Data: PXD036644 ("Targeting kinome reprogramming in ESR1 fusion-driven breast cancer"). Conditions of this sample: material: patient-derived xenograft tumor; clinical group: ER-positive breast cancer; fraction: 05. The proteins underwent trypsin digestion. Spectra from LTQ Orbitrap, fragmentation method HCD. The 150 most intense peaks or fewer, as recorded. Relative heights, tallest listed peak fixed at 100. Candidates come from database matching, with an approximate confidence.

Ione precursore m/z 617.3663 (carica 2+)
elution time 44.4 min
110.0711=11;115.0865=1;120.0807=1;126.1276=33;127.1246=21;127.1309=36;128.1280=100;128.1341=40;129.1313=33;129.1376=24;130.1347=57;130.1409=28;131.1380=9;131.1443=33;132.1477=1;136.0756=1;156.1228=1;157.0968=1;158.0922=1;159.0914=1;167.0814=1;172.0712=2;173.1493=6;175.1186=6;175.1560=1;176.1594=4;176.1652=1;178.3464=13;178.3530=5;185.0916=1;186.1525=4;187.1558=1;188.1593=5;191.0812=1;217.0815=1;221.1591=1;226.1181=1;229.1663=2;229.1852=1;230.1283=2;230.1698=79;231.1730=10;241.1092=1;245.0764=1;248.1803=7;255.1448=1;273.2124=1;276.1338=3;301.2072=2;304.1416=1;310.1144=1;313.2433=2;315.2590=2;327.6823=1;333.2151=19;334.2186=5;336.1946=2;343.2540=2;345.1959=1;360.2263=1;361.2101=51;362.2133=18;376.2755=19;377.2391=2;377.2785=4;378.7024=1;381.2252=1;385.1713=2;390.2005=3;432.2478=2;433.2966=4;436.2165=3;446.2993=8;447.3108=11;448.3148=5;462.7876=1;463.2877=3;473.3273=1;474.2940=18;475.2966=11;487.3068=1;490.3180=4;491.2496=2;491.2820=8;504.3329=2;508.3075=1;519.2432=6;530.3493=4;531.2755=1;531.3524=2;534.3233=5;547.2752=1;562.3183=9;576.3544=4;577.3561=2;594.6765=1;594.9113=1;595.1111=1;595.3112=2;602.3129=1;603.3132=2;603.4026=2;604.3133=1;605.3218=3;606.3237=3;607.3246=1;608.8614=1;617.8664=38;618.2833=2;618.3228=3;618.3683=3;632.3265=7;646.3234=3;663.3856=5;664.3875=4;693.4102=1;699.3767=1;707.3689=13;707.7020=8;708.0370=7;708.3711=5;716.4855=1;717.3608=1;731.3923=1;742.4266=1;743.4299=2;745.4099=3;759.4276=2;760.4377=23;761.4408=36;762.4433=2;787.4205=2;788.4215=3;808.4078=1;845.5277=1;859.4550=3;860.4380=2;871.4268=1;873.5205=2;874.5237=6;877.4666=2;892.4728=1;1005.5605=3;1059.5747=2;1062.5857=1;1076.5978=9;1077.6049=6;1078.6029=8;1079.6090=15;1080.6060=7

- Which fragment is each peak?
  376.2755 is y1 +K[TMT6plex]; 447.3108 is y2 +A; 576.3544 is y3 +E; 663.3856 is y4 +S; 760.4377 is y5 +P; 873.5205 is y6 +I; 361.2101 is b1 +[TMT6plex]-M; 474.2940 is b2 +I; 787.4205 is b5 +PSE; 742.4266 is y5-H2O; 333.2151 is a1; 446.2993 is a2; 759.4276 is a5; 385.1713 is internal PSEA; 230.1698 is whole tag; 126.1276 is tag reporter; 127.1246 is tag reporter; 127.1309 is tag reporter; 128.1280 is tag reporter; 128.1341 is tag reporter; 129.1313 is tag reporter; 129.1376 is tag reporter; 130.1347 is tag reporter; 130.1409 is tag reporter; 131.1380 is tag reporter; 131.1443 is tag reporter; 132.1477 is tag reporter 13C; 231.1730 is whole tag 13C; 334.2186 is a1 13C; 362.2133 is b1 13C; 377.2785 is y1 13C; 448.3148 is y2 13C; 475.2966 is b2 13C; 577.3561 is y3 13C

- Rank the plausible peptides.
  [TMT6plex]-MIPSEAK[TMT6plex] [0.98]

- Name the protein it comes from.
  Isocitrate dehydrogenase [NAD] subunit alpha, mitochondrial (IDH3A, P50213, Homo sapiens), residues 79 to 85.

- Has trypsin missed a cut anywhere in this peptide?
  Count: 0.

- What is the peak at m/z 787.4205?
  Peak at m/z 787.4205, assigned b5: the first 5 residues (MIPSE), charge 1+.

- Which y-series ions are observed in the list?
  y1, y2, y3, y4, y5 and y6.